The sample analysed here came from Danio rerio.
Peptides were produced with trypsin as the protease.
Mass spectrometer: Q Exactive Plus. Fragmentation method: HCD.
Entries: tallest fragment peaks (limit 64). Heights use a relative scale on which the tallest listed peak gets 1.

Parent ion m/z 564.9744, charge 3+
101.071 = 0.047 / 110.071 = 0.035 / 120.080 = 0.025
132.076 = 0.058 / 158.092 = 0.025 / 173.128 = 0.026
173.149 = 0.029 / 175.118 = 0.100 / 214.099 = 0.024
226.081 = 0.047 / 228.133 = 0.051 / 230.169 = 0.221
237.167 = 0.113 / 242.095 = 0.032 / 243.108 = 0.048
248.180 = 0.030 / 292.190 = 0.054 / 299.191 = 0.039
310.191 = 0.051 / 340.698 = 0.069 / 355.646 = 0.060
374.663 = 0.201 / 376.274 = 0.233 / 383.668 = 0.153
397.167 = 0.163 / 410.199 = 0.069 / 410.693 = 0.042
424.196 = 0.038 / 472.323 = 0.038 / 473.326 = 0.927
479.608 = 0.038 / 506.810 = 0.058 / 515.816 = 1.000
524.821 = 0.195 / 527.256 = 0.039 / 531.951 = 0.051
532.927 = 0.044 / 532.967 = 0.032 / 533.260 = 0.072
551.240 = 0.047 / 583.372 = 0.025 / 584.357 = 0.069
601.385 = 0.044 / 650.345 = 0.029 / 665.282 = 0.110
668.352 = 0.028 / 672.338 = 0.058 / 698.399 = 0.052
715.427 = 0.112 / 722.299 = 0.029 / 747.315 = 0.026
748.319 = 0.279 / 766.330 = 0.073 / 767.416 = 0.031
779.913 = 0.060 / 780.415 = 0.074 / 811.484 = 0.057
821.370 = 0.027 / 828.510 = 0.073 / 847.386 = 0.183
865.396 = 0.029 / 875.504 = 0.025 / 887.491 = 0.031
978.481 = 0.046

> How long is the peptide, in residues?
It has 11 residues.

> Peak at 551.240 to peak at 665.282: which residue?
It works out to 114.042, which fits asparagine (N) (residue mass 114.043).

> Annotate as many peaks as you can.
{"imm(Q)": 101.071, "internal-LN": 228.133, "tag ion": 230.169, "y2^2+": 237.167, "internal-NQ": 243.108, "y1": 376.274, "b1": 397.167, "y2": 473.326, "b3": 551.240, "y3-18": 583.372, "y3-17": 584.357, "y3": 601.385, "b4": 665.282, "b5-98": 668.352, "y4-17": 698.399, "y4": 715.427, "b5-18": 748.319, "b5": 766.330, "b6-98": 767.416, "y5-17": 811.484, "y5": 828.510, "b6-18": 847.386, "b6": 865.396, "b7": 978.481}

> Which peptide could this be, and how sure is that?
- (tmt)-S(ph)PGNTVLNQPK(tmt) (99%)

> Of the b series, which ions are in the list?
b1, b3, b4, b5, b6 and b7.

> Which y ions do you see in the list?
y1, y2, y3, y4 and y5.

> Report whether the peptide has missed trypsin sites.
There are none.